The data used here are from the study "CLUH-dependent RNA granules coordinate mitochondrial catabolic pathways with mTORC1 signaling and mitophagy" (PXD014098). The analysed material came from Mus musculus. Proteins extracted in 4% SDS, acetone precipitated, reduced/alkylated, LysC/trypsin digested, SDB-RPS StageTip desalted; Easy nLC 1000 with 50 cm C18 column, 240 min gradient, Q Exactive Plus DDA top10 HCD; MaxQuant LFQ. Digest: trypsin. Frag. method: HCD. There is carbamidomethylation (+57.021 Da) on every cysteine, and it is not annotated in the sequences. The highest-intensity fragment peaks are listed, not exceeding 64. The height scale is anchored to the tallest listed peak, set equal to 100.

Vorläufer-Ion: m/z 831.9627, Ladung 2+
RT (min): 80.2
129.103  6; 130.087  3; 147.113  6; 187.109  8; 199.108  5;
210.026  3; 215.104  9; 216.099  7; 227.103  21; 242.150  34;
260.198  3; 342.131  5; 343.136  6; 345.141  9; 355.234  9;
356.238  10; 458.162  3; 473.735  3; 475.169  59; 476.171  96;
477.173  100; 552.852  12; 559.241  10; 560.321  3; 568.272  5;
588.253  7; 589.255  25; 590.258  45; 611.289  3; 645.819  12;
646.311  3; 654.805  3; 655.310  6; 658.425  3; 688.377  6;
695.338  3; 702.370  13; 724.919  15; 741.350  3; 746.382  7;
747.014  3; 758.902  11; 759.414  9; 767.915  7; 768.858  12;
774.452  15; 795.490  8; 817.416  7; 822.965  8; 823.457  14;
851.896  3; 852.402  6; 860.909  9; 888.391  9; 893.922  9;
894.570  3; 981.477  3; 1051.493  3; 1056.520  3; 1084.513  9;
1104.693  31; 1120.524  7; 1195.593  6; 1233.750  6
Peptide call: DVSQEPLVHREILK (confidence 99%)
Modified residues: none; Molecular formula: C73H123N21O23; Precursor mass error: +0.5 ppm; Share of listed intensity explained: 25%; From protein: ATP-binding cassette sub-family A member 6 (Abca6, Q8K441); Species: Mus musculus; Neutral mass: 1661.911 Da; Order not shown by the fragments: S3-Q4, P6-V8, R10-E11
Ion assignments:
- 147.113: y1
- 260.198: y2
- 658.425: y5
- 795.490: y6
- 1104.693: y9
- 552.852: y9++
- 1233.750: y10
- 724.919: y12++
- 774.452: y13++
- 215.104: b2
- 559.241: b5
- 645.819: b11++
- 702.370: b12++
- 758.902: b13++
- 129.103: y1-H2O
- 130.087: y1-NH3
- 187.109: a2
- 822.965: p-H2O++
- 823.457: p-NH3++
- 345.141: internal-SQE